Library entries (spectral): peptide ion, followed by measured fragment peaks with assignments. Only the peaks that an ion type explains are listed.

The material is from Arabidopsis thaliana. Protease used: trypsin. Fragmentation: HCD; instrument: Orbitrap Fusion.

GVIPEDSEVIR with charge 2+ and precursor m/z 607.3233
86.096 25 immonium L/I
129.101 7 a2
157.096 8 b2
175.118 6 y1
199.107 9 int(PE-CO)
227.102 7 int(PE)
270.180 5 b3
288.202 1 y2
342.129 5 int(PED)
387.272 2 y3
463.733 4 y8-H2O 2+
472.736 91 y8 2+
516.310 2 y4
529.278 5 y9 2+
558.201 2 int(PEDSE)
603.343 15 y5
657.268 2 int(PEDSEV)
718.370 27 y6
829.403 2 y7-H2O
847.413 25 y7
927.441 1 y8-NH3
944.464 100 y8
1057.542 2 y9
Confidence: near certain, 99%

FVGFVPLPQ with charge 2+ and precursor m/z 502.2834
86.096 4 immonium L/I
120.080 25 immonium F
130.049 3 y1-NH3
147.076 21 y1
183.149 5 int(PL-CO)
205.097 5 int(GF)
211.144 6 int(PL)
219.149 24 a2
227.103 6 y2-NH3
244.129 100 y2
247.144 7 b2
304.165 15 b3
423.239 7 a4
451.234 6 b4
454.264 6 y4
457.277 2 int(FVPL)
522.309 6 a5
550.302 2 b5
Confidence: near certain, 99%